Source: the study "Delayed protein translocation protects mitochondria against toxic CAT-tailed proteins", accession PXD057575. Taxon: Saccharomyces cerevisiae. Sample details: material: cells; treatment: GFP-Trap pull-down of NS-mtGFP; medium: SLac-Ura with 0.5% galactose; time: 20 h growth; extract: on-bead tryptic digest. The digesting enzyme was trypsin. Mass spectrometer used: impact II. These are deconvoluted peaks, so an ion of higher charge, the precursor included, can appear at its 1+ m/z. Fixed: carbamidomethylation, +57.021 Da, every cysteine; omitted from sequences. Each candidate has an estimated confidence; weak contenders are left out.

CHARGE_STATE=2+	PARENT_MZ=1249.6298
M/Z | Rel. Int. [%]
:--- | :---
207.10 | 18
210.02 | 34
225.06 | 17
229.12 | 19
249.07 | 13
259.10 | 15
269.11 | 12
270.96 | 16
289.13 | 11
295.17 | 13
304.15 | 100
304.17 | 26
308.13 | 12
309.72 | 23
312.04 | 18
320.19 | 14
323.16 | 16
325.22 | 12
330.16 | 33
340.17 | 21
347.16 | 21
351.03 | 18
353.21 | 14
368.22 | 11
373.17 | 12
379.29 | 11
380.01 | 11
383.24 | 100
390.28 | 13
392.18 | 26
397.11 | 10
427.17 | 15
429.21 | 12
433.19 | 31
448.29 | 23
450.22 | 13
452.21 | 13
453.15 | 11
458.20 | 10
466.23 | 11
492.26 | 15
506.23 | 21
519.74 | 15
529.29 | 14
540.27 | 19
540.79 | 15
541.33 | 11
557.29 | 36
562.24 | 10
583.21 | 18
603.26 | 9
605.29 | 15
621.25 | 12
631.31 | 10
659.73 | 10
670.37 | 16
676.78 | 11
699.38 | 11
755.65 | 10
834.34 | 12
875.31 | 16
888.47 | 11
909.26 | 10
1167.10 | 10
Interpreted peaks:
y2 +TS: 207.10
y3 +P: 304.15
y4 +E: 433.19
y5 +E: 562.24
b2 +DL: 229.12
b3 +T: 330.16
b5 +NL: 557.29
b6 +L: 670.37
b5-NH3: 540.27
Top hit: DLTNLLFETALLTSGFSLEEPTS (0.85)
PTMs: none
Elemental formula: C112H176N24O40
Monoisotopic mass: 2497.2476 Da
Precursor error: -1.0 ppm
Intensity explained: 24%
Protein match: ATP-dependent molecular chaperone HSC82 (HSC82, P15108)
Position in protein: 637-659
Species: Saccharomyces cerevisiae
Observed mass: 2497.245 Da
Stretches of unproven order: D1-L2, N4-L5, F7-L18, T22-S23